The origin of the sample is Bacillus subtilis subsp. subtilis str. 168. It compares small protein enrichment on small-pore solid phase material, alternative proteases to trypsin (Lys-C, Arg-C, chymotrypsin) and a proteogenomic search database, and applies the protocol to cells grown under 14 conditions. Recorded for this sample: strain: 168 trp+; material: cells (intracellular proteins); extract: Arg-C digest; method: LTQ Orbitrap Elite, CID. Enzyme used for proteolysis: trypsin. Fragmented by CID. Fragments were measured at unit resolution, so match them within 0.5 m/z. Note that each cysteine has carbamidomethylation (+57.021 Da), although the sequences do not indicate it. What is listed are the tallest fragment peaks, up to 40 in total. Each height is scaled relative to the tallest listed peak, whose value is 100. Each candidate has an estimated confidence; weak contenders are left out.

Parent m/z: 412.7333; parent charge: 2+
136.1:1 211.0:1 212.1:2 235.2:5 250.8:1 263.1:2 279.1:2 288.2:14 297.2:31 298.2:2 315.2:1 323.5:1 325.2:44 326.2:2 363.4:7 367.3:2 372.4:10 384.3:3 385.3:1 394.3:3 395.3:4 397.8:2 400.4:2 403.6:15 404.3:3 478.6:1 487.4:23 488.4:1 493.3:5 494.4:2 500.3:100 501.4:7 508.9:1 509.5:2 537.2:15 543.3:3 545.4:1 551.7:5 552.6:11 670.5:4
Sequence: GPGIPDIR
Conf.: almost certain, 99%
Modifications: none
Calculated monoisotopic mass: 823.4552 Da
Share of listed intensity explained: 69%
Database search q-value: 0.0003
Source protein: Serine/threonine-protein kinase RsbT (rsbT, P42411)
Location: 80-87
Order not shown by the fragments: G3-I4, P5-D6, I7-R8
Assignments: y2 288.2; a4 297.2; b4 325.2; y7 2+ 384.3; a5 394.3; precursor-H2O 2+ 403.6; y4 500.3; y4 M+1 501.4; b6 537.2; y6 670.5